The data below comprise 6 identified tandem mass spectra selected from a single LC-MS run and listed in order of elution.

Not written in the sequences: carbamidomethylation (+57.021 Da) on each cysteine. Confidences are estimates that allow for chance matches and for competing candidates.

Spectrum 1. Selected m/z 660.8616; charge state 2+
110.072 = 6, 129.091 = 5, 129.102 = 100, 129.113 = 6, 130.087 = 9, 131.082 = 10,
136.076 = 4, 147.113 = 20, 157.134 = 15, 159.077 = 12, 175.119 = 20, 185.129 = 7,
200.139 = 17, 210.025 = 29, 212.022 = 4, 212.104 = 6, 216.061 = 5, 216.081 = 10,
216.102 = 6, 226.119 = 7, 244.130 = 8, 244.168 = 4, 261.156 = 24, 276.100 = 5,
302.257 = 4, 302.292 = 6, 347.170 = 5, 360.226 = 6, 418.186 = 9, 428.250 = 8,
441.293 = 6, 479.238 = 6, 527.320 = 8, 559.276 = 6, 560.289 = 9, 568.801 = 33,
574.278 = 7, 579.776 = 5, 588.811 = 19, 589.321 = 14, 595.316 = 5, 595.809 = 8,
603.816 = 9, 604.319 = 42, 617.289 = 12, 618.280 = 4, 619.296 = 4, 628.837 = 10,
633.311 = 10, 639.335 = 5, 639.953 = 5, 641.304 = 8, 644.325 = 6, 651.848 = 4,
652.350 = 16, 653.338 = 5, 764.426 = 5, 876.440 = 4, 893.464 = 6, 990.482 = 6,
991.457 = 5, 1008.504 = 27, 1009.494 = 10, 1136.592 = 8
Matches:
#1 IAKDEFKEVNK (0.99)
Protein match: Uncharacterized protein (Esi_0104_0077, D7FH27)
Ion assignments:
129.10	y1-H2O
130.09	y1-NH3
147.11	y1
157.13	a2
185.13	b2
244.13	y2-NH3
261.16	y2
360.23	y3
428.25	b4
560.29	y9-NH3²⁺
568.80	y9²⁺
595.32	y10-H2O²⁺
595.81	y10-NH3²⁺
604.32	y10²⁺
651.85	p-H2O²⁺
652.35	p-NH3²⁺
764.43	y6
876.44	y7-NH3
893.46	y7
990.48	y8-H2O
1008.50	y8
1136.59	y9

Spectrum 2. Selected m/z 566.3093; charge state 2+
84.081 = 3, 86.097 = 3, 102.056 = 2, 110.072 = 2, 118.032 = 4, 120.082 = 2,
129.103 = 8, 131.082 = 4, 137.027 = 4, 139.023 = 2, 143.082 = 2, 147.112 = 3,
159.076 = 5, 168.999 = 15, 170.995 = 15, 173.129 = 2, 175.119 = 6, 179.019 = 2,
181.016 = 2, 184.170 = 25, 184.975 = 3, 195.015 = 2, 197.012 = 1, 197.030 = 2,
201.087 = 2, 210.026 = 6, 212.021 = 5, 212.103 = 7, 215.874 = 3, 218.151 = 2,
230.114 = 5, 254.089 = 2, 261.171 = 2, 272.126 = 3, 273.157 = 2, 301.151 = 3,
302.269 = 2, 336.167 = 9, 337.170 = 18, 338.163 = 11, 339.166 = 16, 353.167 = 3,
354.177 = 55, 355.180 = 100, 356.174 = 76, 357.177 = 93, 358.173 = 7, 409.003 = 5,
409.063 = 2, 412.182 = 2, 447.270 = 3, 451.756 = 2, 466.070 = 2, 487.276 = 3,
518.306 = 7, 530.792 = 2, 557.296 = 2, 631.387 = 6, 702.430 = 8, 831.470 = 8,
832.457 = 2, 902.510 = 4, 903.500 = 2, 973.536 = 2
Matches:
#1 ASAAEALASGKR (0.90)
Protein match: W2 domain-containing protein (Esi_0163_0043, D7FM33)
Ion assignments:
84.08	imm(K-NH3)
86.10	imm(L/I)
102.06	imm(E)
131.08	a2
159.08	b2
175.12	y1
212.10	b3-H2O
230.11	b3
273.16	a4
301.15	b4
412.18	b5-H2O
447.27	y4
451.76	y9²⁺
487.28	y10²⁺
518.31	y5
530.79	y11²⁺
631.39	y6
702.43	y7
831.47	y8
902.51	y9
973.54	y10

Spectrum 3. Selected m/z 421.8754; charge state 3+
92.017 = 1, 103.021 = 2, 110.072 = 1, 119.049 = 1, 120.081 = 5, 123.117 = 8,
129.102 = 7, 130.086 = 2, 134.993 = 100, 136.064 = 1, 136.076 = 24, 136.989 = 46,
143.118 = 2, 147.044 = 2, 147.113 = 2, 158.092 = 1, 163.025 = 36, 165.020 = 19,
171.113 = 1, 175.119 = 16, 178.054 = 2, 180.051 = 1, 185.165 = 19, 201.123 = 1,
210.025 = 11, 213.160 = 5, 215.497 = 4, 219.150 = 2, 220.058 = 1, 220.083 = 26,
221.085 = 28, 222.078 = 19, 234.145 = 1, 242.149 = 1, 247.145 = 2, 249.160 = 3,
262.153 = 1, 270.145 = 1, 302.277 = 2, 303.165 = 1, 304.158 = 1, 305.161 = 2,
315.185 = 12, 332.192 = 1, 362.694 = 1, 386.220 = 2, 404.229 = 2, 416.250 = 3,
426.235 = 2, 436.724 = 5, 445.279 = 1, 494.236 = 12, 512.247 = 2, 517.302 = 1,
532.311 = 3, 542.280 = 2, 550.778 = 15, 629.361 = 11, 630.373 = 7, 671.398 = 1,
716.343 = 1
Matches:
#1 YLDRGFSYSR (0.99)
Protein match: plant cystathionine gamma-synthase (CGL, D8LJS6)
Ion assignments:
120.08	imm(F)
136.08	imm(Y)
158.09	y1-NH3
175.12	y1
249.16	a2
262.15	y2
436.72	y7²⁺
494.24	y8²⁺
512.25	y4
550.78	y9²⁺
716.34	y6

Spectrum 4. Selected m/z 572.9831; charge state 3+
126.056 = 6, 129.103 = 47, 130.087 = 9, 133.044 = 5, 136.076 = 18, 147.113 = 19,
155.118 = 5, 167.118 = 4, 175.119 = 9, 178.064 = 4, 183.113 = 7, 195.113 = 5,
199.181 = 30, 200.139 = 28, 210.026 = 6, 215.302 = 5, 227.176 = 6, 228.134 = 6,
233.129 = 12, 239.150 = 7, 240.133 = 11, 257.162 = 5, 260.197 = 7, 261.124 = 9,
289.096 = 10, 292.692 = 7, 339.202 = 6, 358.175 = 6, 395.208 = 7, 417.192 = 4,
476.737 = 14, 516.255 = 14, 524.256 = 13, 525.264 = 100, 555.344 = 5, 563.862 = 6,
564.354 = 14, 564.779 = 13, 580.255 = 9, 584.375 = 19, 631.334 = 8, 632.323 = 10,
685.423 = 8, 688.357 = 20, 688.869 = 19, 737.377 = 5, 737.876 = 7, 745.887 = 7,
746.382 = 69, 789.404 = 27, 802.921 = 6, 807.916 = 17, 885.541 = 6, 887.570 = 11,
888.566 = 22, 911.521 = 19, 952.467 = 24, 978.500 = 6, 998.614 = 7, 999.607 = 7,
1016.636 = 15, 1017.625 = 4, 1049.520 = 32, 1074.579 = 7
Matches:
#1 LLCQKYPETPGLAVK (0.90)
Protein match: Thylakoid lumen 15.0 kDa protein (oec?, D8LD75)
Ion assignments:
129.10	y1-H2O
130.09	y1-NH3
133.04	imm(C(cam))
136.08	imm(Y)
147.11	y1
199.18	a2
227.18	b2
292.69	y6²⁺
339.20	internal-PGLA
417.19	internal-CQK
580.26	internal-CQKY
584.38	y6
685.42	y7
737.38	y13-NH3²⁺
737.88	y13-NH3²⁺+i
745.89	y13²⁺
911.52	y9
1074.58	y10

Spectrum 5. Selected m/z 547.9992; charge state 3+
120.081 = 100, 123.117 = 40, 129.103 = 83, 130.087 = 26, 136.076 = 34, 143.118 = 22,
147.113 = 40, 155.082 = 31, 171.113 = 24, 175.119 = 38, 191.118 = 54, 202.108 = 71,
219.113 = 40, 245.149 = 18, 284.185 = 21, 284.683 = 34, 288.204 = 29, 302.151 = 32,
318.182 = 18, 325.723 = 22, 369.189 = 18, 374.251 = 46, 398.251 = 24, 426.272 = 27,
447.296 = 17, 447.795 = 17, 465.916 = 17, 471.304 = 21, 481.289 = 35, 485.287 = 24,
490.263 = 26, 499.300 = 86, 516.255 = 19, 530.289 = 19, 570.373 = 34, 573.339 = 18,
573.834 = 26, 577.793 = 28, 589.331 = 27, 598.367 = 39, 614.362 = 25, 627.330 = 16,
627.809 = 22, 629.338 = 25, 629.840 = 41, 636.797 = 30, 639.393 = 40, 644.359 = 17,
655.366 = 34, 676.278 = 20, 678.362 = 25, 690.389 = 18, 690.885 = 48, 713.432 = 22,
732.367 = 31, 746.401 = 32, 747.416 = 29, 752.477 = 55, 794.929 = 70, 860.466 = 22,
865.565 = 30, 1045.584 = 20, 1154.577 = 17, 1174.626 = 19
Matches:
#1 VRQIAALLVLDKM(ox)R (0.90)
Protein match: CbbX protein (cbbX, D8LPQ0)
Ion assignments:
175.12	y1
284.68	b5²⁺
573.34	y10²⁺
614.36	y5-CH4SO
639.39	b6
678.36	y5
713.43	y6-CH4SO
752.48	b7
865.57	b8
Another precursor seems to contribute: RLQTVPGFIEGKKWEEIR (4+), giving y2 288.20, b3 398.25, b4 499.30, b5 598.37, y5 732.37, y6 860.47, y8 1045.58, y9 1174.63

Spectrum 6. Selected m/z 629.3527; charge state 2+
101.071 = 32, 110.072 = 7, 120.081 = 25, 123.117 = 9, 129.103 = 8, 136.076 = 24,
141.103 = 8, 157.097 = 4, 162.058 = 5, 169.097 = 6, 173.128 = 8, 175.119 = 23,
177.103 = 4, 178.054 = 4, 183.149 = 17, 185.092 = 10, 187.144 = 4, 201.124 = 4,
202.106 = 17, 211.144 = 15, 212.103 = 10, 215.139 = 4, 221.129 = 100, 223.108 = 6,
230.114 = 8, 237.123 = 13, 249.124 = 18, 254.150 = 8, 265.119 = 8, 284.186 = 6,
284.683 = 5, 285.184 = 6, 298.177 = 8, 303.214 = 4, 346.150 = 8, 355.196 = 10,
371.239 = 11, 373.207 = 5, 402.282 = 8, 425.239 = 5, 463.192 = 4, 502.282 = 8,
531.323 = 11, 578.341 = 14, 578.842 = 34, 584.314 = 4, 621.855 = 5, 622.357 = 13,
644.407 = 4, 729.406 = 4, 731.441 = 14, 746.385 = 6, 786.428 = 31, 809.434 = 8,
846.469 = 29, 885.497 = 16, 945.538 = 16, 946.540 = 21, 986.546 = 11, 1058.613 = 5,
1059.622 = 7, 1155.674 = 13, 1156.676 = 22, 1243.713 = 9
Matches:
#1 ASLTVGNIMPVR (0.99)
Protein match: Uncharacterized protein (Esi_0092_0010, D7G8U3)
Ion assignments:
175.12	y1
254.15	b3-H2O
355.20	b4-H2O
371.24	y3
373.21	b4
502.28	y4
729.41	y6
786.43	y7
885.50	y8
986.55	y9

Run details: Species: Ectocarpus siliculosus. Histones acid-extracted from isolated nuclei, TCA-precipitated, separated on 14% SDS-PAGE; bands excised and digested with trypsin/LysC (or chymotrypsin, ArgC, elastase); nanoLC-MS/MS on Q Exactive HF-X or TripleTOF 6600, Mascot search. Conditions of this sample: strain: Ec32; material: histones from isolated nuclei; extract: acid-extracted histones, SDS-PAGE gel band, protease digest. Proteins were cut into peptides with trypsin. Acquired on Q Exactive HF-X with HCD.